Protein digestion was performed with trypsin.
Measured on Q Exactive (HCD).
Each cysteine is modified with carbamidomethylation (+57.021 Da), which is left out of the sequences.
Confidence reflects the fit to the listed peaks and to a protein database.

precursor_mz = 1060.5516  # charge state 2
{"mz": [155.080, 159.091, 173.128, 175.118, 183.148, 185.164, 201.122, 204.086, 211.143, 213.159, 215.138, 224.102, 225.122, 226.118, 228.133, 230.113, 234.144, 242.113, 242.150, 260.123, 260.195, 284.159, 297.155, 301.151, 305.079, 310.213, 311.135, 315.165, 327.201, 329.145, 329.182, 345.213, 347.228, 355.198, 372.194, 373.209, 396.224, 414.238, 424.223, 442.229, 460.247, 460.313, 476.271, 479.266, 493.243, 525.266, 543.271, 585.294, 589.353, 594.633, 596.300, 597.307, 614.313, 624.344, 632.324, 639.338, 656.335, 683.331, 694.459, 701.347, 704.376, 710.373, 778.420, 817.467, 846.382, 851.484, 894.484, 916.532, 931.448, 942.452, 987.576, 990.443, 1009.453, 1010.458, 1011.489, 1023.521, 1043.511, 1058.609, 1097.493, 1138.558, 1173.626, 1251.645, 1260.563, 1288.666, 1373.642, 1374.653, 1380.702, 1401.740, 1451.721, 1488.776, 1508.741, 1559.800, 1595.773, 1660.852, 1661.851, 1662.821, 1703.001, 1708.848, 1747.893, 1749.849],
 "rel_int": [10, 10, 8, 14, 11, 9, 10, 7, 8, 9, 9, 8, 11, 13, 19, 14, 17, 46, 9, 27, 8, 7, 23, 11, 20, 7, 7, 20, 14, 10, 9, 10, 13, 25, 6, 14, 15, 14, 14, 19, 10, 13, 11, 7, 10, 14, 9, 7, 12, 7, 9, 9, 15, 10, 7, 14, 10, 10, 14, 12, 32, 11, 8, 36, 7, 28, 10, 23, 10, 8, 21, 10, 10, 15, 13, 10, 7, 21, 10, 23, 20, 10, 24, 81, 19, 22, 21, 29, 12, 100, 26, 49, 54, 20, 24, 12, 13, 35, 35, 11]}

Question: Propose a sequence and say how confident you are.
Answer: ATSLSTASIDDAAVIDELISK (confidence 0.99)

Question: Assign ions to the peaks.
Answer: y14 = 1488.776; y12 = 1288.666; y15 = 1559.800; b3-H2O = 242.113; y7 = 817.467; y17 = 1747.893; y6 = 704.376; y13 = 1401.740; b3 = 260.123; b4-H2O = 355.198; y16+i = 1661.851; y8 = 916.532; y9 = 987.576; y10 = 1058.609; y11 = 1173.626; y16 = 1660.852; b5-H2O = 442.229; y2 = 234.144; b7-H2O = 614.313; b4 = 373.209; y3 = 347.228; y4 = 460.313; b8-H2O = 701.347; y5 = 589.353; a4 = 345.213; b2-H2O = 155.080; internal SL = 201.122; b5 = 460.247; internal AAV = 242.150; internal VI-CO = 185.164; internal VI = 213.159; b6-H2O = 543.271; internal SL-CO = 173.128; b7 = 632.324

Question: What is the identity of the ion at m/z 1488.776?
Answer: Peak at m/z 1488.776, assigned y14: the last 14 residues (SIDDAAVIDELISK), charge 1+.

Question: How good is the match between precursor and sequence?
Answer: The error is -0.5 ppm, given a calculated m/z of 1060.5521.

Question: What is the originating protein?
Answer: E1 ubiquitin-activating enzyme (LOC104247781, A0A1U7YSH2, Nicotiana sylvestris), residues 933 to 953; number of other genes with the same peptide: 2.